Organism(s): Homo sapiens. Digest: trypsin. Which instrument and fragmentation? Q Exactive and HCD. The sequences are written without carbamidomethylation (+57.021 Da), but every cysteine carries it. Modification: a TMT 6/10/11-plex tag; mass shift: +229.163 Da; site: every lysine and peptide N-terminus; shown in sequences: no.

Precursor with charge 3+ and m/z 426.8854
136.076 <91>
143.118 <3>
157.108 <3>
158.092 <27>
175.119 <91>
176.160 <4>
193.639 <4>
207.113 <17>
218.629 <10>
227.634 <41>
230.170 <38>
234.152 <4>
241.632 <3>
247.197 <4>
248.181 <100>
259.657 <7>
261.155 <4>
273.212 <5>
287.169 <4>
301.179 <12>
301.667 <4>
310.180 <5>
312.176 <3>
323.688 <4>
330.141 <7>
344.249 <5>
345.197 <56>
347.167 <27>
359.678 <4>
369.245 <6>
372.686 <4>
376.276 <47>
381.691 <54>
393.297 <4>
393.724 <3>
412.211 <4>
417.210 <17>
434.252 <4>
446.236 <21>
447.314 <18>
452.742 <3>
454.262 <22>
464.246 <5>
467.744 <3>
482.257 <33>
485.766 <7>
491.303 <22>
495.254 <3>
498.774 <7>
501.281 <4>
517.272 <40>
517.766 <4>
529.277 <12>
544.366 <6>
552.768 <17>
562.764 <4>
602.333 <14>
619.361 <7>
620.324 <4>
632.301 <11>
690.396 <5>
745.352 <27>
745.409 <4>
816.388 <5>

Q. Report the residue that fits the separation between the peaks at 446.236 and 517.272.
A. That is a gap of 71.036, so it matches alanine (A) (residue mass 71.037).

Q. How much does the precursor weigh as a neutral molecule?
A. 1277.634 Da. Working: subtract the proton mass 1.00728 from the m/z, then multiply by 3.

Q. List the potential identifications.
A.
#1 RCTDAVGDR | very high

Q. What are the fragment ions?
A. 175.119 y1; 381.691 b4^2; 517.272 y5; 230.170 cleaved tag; 347.167 y3; 158.092 y1-NH3; 745.352 b4-NH3; 446.236 y4; 552.768 b8^2; 417.210 b5^2; 529.277 b2-NH3; 632.301 y6; 330.141 y3-NH3; 816.388 b5-NH3; 193.639 b1^2; 372.686 b4-H2O^2; 495.254 b7^2; 157.108 y1-H2O

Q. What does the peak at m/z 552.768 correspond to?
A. The ion at m/z 552.768 is b8^2, corresponding to the first 8 residues (RCTDAVGD), charge 2+.

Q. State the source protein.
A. Complement component C9 (C9, P02748), residues 77 to 85.

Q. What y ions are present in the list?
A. y1, y3, y4, y5 and y6.

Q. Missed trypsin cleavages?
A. 1; cleavage was missed after R1.